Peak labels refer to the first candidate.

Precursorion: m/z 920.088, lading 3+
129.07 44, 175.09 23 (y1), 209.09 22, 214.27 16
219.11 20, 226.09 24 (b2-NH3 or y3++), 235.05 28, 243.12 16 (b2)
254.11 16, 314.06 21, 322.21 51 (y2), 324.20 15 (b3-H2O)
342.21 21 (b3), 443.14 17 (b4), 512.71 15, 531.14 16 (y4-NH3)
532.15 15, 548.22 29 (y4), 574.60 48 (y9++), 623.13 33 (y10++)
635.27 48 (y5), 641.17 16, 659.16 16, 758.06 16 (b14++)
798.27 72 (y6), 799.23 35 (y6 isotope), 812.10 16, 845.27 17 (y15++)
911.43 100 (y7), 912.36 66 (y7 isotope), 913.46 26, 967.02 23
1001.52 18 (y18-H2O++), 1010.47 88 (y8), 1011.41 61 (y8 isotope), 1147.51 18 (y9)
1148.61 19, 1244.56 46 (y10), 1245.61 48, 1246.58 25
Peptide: KNVTES(ph)PSFSAGDNPHVLYSPEFR
Confidence: 45%
Not ruled out: KNVTESPS(ph)FSAGDNPHVLYSPEFR, 30%; KNVTESPSFS(ph)AGDNPHVLYSPEFR, 20%
Source protein: Myelin-associated glycoprotein (Mag, P07722); Organism: Rattus norvegicus

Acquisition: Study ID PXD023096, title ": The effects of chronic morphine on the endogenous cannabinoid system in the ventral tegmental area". The sample was sourced from Rattus norvegicus. Sample conditions: strain: Sprague Dawley; material: ventral tegmental area tissue; extract: RIPA lysate, SDS-PAGE in-gel trypsin digest. Data were collected on Orbitrap Fusion Lumos. Expect fragment mass errors of up to 0.5 m/z.